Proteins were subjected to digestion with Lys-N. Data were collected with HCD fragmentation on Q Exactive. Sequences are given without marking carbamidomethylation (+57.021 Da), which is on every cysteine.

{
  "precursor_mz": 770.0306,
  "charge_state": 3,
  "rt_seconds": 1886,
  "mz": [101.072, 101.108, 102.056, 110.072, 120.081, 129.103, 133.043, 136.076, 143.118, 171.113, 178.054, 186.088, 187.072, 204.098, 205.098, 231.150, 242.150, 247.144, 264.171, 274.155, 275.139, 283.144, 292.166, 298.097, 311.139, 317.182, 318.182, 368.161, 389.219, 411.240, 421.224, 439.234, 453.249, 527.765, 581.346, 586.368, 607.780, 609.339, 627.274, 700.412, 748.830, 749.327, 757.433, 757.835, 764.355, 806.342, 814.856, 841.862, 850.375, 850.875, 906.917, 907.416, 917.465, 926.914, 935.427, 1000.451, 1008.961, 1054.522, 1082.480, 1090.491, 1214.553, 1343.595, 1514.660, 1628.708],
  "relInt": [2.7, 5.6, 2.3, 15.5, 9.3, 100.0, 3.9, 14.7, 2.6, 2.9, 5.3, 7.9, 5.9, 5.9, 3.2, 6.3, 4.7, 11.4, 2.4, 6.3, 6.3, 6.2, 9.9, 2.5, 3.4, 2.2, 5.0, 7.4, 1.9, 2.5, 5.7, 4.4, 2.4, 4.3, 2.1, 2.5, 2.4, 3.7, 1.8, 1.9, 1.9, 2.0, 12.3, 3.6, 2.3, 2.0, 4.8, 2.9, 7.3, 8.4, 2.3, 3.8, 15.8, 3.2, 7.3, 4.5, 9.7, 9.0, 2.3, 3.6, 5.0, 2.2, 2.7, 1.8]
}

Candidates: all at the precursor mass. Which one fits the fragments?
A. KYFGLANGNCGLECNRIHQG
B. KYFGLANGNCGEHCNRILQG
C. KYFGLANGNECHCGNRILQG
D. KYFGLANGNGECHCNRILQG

KYFGLANGNECHCGNRILQG, option C. Tally of matched b and y ions: 14 for A, 17 for B, 23 for C and 17 for D.

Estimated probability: 0.99
Fragment matches: 101.07 imm. Q, 101.11 a(1), 102.06 imm. E, 110.07 imm. H, 120.08 imm. F, 133.04 imm. C(cam), 136.08 imm. Y, 143.12 GL-28 internal, 171.11 GL internal, 186.09 y(2)-18, 187.07 y(2)-17, 204.10 y(2), 205.10 FG internal, 242.15 LQ internal, 264.17 a(2), 274.16 b(2)-18, 275.14 b(2)-17, 283.14 YF-28 internal, 292.17 b(2), 298.10 CH internal, 311.14 YF internal, 317.18 y(3), 318.18 FGL internal, 368.16 YFG internal, 389.22 FGLA internal, 411.24 a(3), 421.22 b(3)-18, 439.23 b(3), 527.77 y(9)(2+), 581.35 a(5), 586.37 y(5), 607.78 y(10)(2+), 609.34 b(5), 700.41 y(6), 748.83 y(13)-18(2+), 749.33 y(13)-17(2+), 757.43 y(7), 757.84 y(13)(2+), 764.36 precursor-17(3+), 806.34 y(14)-17(2+), 814.86 y(14)(2+), 841.86 y(15)-17(2+), 850.38 y(15)(2+), 850.88 y(15)(2+) 13C, 906.92 y(16)(2+), 907.42 y(16)(2+) 13C, 917.47 y(8), 926.91 y(17)-17(2+), 935.43 y(17)(2+), 1000.45 y(18)-17(2+), 1008.96 y(18)(2+), 1054.52 y(9), 1090.49 y(19)(2+), 1214.55 y(10), 1343.60 y(11), 1514.66 y(13), 1628.71 y(14)